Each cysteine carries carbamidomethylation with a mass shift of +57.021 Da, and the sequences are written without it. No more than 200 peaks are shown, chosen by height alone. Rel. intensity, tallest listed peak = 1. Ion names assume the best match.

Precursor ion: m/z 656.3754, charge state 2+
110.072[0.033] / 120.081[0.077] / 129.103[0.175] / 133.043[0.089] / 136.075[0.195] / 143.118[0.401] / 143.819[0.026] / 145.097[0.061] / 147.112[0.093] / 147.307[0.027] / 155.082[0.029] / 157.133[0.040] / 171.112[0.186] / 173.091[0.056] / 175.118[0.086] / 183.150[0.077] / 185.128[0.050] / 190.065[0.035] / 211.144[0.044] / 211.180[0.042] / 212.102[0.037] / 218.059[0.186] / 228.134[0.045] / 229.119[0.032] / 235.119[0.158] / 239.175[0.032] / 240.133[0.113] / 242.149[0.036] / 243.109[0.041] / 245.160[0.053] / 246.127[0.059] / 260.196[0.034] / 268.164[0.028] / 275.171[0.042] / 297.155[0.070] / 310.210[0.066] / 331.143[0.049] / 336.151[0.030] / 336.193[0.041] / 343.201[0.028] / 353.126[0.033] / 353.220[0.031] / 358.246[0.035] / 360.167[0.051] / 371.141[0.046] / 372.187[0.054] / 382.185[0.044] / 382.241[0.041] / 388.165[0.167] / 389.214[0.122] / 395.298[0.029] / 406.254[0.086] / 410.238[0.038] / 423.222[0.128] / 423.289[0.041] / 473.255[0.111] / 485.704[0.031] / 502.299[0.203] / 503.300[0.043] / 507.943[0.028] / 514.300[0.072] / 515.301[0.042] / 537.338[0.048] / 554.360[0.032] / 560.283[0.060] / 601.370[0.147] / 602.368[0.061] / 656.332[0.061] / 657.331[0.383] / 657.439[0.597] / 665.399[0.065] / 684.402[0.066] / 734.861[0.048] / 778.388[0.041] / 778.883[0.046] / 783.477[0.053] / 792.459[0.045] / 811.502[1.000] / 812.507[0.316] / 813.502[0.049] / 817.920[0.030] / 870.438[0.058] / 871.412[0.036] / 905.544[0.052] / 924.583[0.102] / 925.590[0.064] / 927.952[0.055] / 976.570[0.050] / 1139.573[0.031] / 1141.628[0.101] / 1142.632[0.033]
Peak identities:
y1-18 129.103
imm(C(cam)) 133.043
a2 143.118
y1 147.112
b2 171.112
int LP-28 183.150
int GC-28 190.065
int LP 211.144
int GC 218.059
b3 228.134
int NQ 243.109
y2 275.171
int PIV 310.210
int IGC 331.143
a4 360.167
y3-17 372.187
b4 388.165
y3 389.214
y7^2+ 406.254
y4 502.299
y4 isotope 503.300
int PIVLN 537.338
y5 601.370
y5 isotope 602.368
int PIVLNQ 665.399
y7 811.502
y7 isotope 812.507
y8 924.583
y8 isotope 925.590
y10 1141.628
y10 isotope 1142.632
Proposed peptides:
* GIGCLPIVLNQK | very strong
Calculated monoisotopic mass: 1310.7380 Da; Cleavages seen: 9 of 11; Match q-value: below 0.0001; Source protein: Acetoin degradation regulation pathway protein (BATR1942_12660, A0ABN3ZBE6); Position in protein: 102-113

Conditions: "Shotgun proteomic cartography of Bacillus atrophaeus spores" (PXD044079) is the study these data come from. The sample comes from Bacillus atrophaeus ATCC 9372. Recorded for this sample: strain: ATCC 9372; material: spores; extract: SDS-PAGE single band, trypsin digest. Enzyme used for proteolysis: trypsin. The measurements were made on Q Exactive HF.